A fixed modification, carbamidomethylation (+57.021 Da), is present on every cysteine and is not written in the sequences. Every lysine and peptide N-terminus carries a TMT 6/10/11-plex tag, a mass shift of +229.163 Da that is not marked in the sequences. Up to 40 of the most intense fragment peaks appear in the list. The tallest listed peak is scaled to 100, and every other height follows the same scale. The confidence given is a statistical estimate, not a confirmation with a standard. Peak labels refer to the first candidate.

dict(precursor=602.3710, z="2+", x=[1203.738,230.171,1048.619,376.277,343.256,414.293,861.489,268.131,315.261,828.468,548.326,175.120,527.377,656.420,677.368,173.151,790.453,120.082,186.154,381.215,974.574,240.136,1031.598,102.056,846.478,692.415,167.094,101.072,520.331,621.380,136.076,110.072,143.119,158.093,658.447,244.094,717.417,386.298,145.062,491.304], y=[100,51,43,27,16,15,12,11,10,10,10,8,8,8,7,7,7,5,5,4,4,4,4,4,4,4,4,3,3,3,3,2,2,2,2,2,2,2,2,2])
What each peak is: 1203.738 -> precursor, 230.171 -> cleaved tag, 376.277 -> y1, 343.256 -> b1, 414.293 -> b2, 861.489 -> y6, 315.261 -> a1, 828.468 -> b6, 548.326 -> y3, 527.377 -> b3, 656.420 -> b4, 677.368 -> y4, 790.453 -> y5, 102.056 -> immonium E, 386.298 -> a2, 491.304 -> y2
Likeliest peptide: LALEGDK (confident, 99%)
Chemical formula: C48[13C]8H96N10[15N]2O16; Matched intensity: 68%; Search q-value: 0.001; Organism: Cupriavidus necator; Neutral mass: 1202.727 Da; Order taken from the database: none

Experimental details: The sample was obtained from Cupriavidus necator H16. The sample: strain: H16; material: cells. Protein cleavage by trypsin. Spectrometer: Q Exactive. The peak lists were processed by MaxQuant, which moves fragments of known charge to their 1+ m/z.